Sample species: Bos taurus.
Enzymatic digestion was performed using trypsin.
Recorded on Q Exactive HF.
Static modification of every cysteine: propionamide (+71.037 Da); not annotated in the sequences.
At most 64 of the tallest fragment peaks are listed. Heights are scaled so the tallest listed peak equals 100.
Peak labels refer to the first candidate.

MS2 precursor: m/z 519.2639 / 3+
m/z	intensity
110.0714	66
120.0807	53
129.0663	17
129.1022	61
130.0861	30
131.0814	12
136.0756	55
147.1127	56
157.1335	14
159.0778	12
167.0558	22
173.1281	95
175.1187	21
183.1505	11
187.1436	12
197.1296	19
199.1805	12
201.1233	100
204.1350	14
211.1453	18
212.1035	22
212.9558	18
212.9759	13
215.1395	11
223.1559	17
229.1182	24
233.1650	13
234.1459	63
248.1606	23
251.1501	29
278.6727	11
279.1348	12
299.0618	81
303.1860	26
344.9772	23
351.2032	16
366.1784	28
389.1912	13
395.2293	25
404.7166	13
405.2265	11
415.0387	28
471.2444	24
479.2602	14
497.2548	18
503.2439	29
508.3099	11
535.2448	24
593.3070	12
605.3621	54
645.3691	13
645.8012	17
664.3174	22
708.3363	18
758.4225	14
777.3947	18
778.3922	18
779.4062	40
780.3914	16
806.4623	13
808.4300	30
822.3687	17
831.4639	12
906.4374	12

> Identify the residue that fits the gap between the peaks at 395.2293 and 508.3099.
The match is leucine or isoleucine (L/I): gap 113.0806, residue mass 113.0841.

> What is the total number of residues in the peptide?
The peptide is 13 residues long.

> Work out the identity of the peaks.
147.1127 y1 +K | 248.1606 y2 +T | 395.2293 y3 +F | 508.3099 y4 +I | 605.3621 y5 +P | 303.1860 y5^2 | 251.1501 b2 +IH | 366.1784 b3 +D | 479.2602 b4 +I | 593.3070 b5 +N | 708.3363 b6 +D | 822.3687 b7 +N | 129.1022 y1-18 | 130.0861 y1-17 | 645.8012 b11-18^2 | 223.1559 a2 | 778.3922 parent^2 | 110.0714 imm H | 120.0807 imm F

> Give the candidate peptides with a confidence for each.
IHDINDNEPIFTK (prob. 99%)
Probably mixed in: HLM[Oxidation]HLELDISDSK (3+), giving 234.1459 y2 | 535.2448 b4 | 664.3174 y6 | 777.3947 y7 | 906.4374 y8